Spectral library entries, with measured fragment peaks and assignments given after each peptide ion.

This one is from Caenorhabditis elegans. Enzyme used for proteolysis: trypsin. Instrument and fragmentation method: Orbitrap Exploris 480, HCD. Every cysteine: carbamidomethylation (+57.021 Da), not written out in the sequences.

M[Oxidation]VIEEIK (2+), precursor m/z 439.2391
120.080 -> 21
121.183 -> 8
127.086 -> 17
128.054 -> 8
129.101 -> 48 "y1-H2O"
130.086 -> 30 "y1-NH3"
136.075 -> 18
142.380 -> 10
147.112 -> 64 "y1"
155.118 -> 39
175.118 -> 16
219.115 -> 100 "a2"
219.141 -> 14
247.111 -> 31 "b2"
260.196 -> 64 "y2"
268.200 -> 13
360.195 -> 24 "b3"
370.712 -> 9
372.174 -> 25 "IEE internal"
389.240 -> 14 "y3"
407.237 -> 71 "p-CH4SO++"
481.227 -> 11
500.267 -> 12 "y4-H2O"
518.075 -> 9
518.279 -> 24 "y4"
553.810 -> 9
554.280 -> 25 "b5-CH4SO"
574.332 -> 9
602.326 -> 13
631.368 -> 92 "y5"
677.400 -> 10
730.418 -> 13
740.415 -> 52
763.441 -> 14
784.465 -> 21
Certainty: 99%

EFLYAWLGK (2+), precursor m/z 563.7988
120.080 -> 82 "imm F"
129.102 -> 15 "y1-H2O"
133.085 -> 53
136.075 -> 55 "imm Y"
144.160 -> 12
147.112 -> 20 "y1"
177.112 -> 19
204.133 -> 34 "y2"
207.112 -> 100 "YA-CO internal"
231.111 -> 30
235.107 -> 20 "YA internal"
249.122 -> 84 "a2"
249.154 -> 14
258.122 -> 19 "AW internal"
277.117 -> 21 "b2"
317.217 -> 27 "y3"
365.151 -> 17
421.188 -> 12 "YAW internal"
428.241 -> 13
446.258 -> 18
503.297 -> 34 "y4"
574.337 -> 62 "y5"
574.436 -> 11
737.393 -> 63 "y6"
779.401 -> 15
843.505 -> 11
850.473 -> 36 "y7"
859.847 -> 13
894.425 -> 53
Certainty: 99%

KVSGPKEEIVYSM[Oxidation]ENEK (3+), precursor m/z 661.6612
129.102 -> 100 "y1-H2O"
136.075 -> 39 "imm Y"
147.112 -> 7 "y1"
183.148 -> 14
226.153 -> 9 "PK internal"
228.169 -> 9 "b2"
303.175 -> 12
390.197 -> 9 "y3"
428.233 -> 16 "b8++"
458.690 -> 11 "y7++"
470.774 -> 47
476.260 -> 7 "b9-NH3++"
477.766 -> 11
484.774 -> 25 "b9++"
519.236 -> 11 "y4"
520.310 -> 32
534.305 -> 18 "b10++"
639.612 -> 9
655.983 -> 8 "p-NH3+++"
666.275 -> 15 "y5"
689.306 -> 24 "y6-CH4SO"
727.851 -> 11
741.373 -> 14
753.303 -> 66 "y6"
763.365 -> 9
799.393 -> 8
806.375 -> 8 "y13++"
840.438 -> 15
846.403 -> 15 "y15-CH4SO++"
852.369 -> 43 "y7-CH4SO"
855.453 -> 29 "b8"
878.410 -> 29 "y15++"
895.943 -> 8 "y16-CH4SO++"
916.365 -> 91 "y7"
927.944 -> 11 "y16++"
951.435 -> 19 "y8-CH4SO"
954.520 -> 8
968.538 -> 35 "b9"
1015.436 -> 41 "y8"
1067.609 -> 23 "b10"
Certainty: 99%

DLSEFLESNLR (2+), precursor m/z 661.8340
120.081 -> 12 "imm F"
173.126 -> 11
195.608 -> 10
201.122 -> 100 "a2"
209.932 -> 9
217.081 -> 21 "SE internal"
229.118 -> 36 "b2"
298.139 -> 20 "b3-H2O"
427.176 -> 14 "b4-H2O"
489.278 -> 28 "y4"
618.318 -> 48 "y5"
619.311 -> 10
728.252 -> 9
731.404 -> 60 "y6"
878.463 -> 75 "y7"
1007.503 -> 20 "y8"
1008.527 -> 14
1094.547 -> 55 "y9"
Certainty: 99%